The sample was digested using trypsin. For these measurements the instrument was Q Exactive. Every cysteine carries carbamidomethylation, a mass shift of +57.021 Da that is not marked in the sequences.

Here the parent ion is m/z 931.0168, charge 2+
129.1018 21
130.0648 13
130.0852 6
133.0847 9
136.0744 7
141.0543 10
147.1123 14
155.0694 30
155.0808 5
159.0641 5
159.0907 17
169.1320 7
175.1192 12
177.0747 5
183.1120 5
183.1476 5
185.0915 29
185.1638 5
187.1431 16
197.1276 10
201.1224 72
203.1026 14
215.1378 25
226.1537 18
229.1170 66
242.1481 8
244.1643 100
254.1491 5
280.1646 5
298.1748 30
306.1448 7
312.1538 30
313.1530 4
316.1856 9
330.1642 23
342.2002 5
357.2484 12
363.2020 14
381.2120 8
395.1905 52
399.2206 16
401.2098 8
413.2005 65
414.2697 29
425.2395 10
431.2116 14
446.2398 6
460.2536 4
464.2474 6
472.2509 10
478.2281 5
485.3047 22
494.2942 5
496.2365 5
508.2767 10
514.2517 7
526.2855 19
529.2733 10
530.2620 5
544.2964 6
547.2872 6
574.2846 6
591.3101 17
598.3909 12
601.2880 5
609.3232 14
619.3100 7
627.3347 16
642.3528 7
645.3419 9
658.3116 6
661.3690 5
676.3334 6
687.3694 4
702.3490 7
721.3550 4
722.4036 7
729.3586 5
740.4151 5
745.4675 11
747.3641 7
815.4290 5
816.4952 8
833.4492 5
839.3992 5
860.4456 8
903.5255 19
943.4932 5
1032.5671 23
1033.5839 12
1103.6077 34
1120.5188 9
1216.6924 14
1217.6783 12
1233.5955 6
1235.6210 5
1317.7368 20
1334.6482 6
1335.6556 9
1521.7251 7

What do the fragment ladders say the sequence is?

Since the precursor at m/z 931.0168 has charge 2+, its neutral mass is 1860.019 Da.

y ladder, starting at 19.018 for water plus a proton, read from the C-terminus:
y1 147.1123: +128.0945 = K
y2 244.1643: +97.0520 = P
y3 357.2484: +113.0841 = L/I
y4 414.2697: +57.0213 = G
y5 485.3047: +71.0350 = A
y6 598.3909: +113.0862 = L/I
y8 816.4952: +218.1043 = perhaps A + F (order unknown)
y9 903.5255: +87.0303 = S
y10 1032.5671: +129.0416 = E
y11 1103.6077: +71.0406 = A
y12 1216.6924: +113.0847 = L/I
y13 1317.7368: +101.0444 = T
From the final y ion to the full peptide (MH+): 543.29 = a gap of unknown composition

Stepping through the b ions from the N-terminus, beginning from a proton (1.007):
b2 229.1170: +228.1097 = perhaps D + L/I, or E + V, or M + P (order unknown)
b3 330.1642: +101.0472 = T
b4 431.2116: +101.0474 = T
b5 544.2964: +113.0848 = L/I
b6 645.3419: +101.0455 = T

These singly charged ions give only part of the sequence: [228.1097 Da]TTLTLAES[218.1043 Da]LAGLPK. Any L could be I.

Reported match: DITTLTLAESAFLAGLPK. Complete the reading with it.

228.1097 = DI (calculated 228.111)
218.1043 = AF (calculated 218.106)
The whole peptide comes to 1860.024 Da, against 1860.019 measured.

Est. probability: 0.99
Interpreted peaks:
ion	m/z
y1-18	129.1018
y1-17	130.0852
y1	147.1123
int(TT-18)	185.0915
int(IT-28)	187.1431
int(IT-18)	197.1276
a2	201.1224
int(TT)	203.1026
int(IT)	215.1378
y2-18	226.1537
b2	229.1170
int(LAG)	242.1481
y2	244.1643
int(ITT-18)	298.1748
int(SAF)	306.1448
b3-18	312.1538
int(ITT)	316.1856
b3	330.1642
y3	357.2484
b4-18	413.2005
y4	414.2697
b4	431.2116
y5	485.3047
y10-17^2+	508.2767
b5-18	526.2855
b5	544.2964
y6	598.3909
b6-18	627.3347
b6	645.3419
b7-18	740.4151
y8	816.4952
y9	903.5255
y10	1032.5671
y11	1103.6077
y12	1216.6924
y13	1317.7368